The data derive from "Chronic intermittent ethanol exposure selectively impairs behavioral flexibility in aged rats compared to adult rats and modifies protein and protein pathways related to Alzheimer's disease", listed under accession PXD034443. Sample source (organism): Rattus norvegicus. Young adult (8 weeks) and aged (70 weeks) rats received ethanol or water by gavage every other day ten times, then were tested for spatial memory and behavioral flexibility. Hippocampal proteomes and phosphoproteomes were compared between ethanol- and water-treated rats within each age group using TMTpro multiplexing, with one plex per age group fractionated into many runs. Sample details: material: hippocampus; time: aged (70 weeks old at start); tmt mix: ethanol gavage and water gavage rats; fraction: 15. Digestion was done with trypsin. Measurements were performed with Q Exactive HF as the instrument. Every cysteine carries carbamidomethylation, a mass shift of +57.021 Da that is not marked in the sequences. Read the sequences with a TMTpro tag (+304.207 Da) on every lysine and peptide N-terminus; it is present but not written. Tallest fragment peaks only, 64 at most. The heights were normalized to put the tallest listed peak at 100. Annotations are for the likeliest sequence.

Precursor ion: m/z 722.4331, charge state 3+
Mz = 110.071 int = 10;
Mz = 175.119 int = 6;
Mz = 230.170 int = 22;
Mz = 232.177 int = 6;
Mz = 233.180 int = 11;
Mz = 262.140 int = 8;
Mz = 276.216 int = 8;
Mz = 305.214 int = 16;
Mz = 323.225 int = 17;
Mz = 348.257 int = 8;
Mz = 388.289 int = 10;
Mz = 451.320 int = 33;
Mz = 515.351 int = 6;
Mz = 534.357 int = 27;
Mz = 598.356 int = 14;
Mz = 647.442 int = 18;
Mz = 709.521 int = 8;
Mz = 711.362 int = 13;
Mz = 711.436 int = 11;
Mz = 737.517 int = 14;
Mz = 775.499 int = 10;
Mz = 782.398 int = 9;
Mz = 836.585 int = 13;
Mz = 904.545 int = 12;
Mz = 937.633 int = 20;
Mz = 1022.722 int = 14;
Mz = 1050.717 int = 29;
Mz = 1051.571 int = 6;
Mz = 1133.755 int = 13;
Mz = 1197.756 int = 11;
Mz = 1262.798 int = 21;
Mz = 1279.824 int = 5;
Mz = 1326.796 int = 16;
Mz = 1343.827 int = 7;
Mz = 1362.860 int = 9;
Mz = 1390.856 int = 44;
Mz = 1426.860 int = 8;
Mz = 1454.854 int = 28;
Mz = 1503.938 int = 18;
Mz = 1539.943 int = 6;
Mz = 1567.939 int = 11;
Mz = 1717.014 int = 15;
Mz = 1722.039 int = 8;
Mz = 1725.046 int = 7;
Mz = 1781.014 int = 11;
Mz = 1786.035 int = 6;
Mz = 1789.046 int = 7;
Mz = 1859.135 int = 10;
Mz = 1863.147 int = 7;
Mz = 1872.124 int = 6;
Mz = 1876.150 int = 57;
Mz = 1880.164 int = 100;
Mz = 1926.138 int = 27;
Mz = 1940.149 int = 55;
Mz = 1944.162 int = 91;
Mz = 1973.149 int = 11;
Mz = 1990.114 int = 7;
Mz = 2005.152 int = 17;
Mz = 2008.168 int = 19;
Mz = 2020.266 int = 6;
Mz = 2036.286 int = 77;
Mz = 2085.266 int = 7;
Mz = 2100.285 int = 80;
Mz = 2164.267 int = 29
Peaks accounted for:
mz,ion
451.320,y1 +K
598.356,y2 +M[Oxidation]
711.436,y3 +L
737.517,b1 +K
836.585,b2 +V
937.633,b3 +T
1050.717,b4 +L
1197.756,b5 +M[Oxidation]
1326.796,b6 +E
1454.854,b7 +Q
1567.939,b8 +L
534.357,y2-CH4SO
647.442,y3-CH4SO
775.499,y4-CH4SO
904.545,y5-CH4SO
1133.755,b5-CH4SO
1262.798,b6-CH4SO
1390.856,b7-CH4SO
1503.938,b8-CH4SO
709.521,a1
1022.722,a4
1426.860,a7
1539.943,a8
305.214,tag ion
Best hit: KVTLM[Oxidation]EQLM[Oxidation]K
Confidence: 0.99
Not ruled out: none found
Molecular formula: C77[13C]21H172N16[15N]6O26S2
Theoretical neutral mass: 2164.2781 Da
Error: -0.3 ppm
Neutral mass: 2164.277 Da
Order not fixed by the main ion series: none